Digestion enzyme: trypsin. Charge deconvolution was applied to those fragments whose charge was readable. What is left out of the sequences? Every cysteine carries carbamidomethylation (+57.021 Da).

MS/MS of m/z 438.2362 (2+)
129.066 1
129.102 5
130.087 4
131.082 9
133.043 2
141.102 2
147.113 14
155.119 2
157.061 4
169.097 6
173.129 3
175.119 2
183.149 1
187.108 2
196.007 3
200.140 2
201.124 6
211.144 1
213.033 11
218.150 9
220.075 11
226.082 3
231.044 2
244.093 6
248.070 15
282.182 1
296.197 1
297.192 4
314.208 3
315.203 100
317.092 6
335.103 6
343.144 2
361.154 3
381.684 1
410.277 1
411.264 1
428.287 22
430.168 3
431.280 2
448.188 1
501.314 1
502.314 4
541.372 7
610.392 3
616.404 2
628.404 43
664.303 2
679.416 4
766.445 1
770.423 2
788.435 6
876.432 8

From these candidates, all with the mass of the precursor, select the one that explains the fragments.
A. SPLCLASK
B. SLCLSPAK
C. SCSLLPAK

Pick C, SCSLLPAK.

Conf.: high, 99%
Assignments: 315.203 -> y3; 628.404 -> y6; 428.287 -> y4; 248.070 -> b2; 147.113 -> y1; 220.075 -> a2; 218.150 -> y2; 541.372 -> y5; 201.124 -> y2-NH3; 317.092 -> b3-H2O; 169.097 -> int. PA; 788.435 -> y7; 335.103 -> b3; 129.102 -> y1-H2O; 297.192 -> y3-H2O; 130.087 -> y1-NH3; 361.154 -> int. CSL; 314.208 -> int. SLL; 610.392 -> y6-H2O; 141.102 -> int. PA-CO; 343.144 -> int. CSL-H2O; 133.043 -> immonium C(cam); 770.423 -> y7-H2O; 200.140 -> y2-H2O; 411.264 -> y4-NH3; 410.277 -> y4-H2O; 448.188 -> b4; 211.144 -> int. LP; 296.197 -> int. SLL-H2O; 183.149 -> int. LP-CO; 282.182 -> int. LPA